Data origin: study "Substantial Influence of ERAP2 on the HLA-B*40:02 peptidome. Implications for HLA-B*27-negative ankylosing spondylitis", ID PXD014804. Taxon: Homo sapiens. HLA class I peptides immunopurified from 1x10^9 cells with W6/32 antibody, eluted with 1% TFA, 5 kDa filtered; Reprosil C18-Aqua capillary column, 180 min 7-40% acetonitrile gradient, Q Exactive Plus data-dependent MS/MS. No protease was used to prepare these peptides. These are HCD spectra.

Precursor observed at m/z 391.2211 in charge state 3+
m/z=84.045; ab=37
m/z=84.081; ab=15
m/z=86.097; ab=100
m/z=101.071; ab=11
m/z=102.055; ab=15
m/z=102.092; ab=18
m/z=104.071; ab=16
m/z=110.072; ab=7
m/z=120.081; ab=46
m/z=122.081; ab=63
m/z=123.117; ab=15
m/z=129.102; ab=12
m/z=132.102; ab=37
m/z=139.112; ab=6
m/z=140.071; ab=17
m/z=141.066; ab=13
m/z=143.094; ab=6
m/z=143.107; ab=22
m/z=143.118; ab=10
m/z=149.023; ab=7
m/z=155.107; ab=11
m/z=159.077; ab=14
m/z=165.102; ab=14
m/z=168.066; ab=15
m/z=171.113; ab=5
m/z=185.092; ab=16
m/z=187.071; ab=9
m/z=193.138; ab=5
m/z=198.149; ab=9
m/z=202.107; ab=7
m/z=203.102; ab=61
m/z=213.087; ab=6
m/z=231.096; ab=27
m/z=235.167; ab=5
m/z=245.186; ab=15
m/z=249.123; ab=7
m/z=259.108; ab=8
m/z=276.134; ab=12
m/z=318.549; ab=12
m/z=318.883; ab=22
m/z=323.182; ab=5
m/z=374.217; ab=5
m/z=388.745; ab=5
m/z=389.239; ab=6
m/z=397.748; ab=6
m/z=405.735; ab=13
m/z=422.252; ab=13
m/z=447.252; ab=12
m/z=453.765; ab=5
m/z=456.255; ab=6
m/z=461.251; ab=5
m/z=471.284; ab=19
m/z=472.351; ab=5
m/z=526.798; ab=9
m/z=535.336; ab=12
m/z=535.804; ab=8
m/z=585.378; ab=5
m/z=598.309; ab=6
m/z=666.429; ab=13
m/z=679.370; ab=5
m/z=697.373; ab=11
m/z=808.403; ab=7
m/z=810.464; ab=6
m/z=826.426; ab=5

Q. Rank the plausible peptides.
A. TEFQGHKVIL (99%)

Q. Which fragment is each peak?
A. 84.045 [immonium E-H2O] | 84.081 [immonium K-NH3] | 86.097 [immonium L/I] | 101.071 [immonium Q] | 102.055 [immonium E] | 110.072 [immonium H] | 120.081 [immonium F] | 132.102 [y1] | 203.102 [a2] | 213.087 [b2-H2O] | 231.096 [b2] | 245.186 [y2] | 323.182 [int GHK] | 389.239 [y7-NH3++] | 397.748 [y7++] | 422.252 [int GHKV] | 471.284 [y8++] | 472.351 [y4] | 526.798 [y9-H2O++] | 535.804 [y9++] | 666.429 [y6]

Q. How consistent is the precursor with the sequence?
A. By calculation the m/z is 391.2205, which means an error of +1.5 ppm.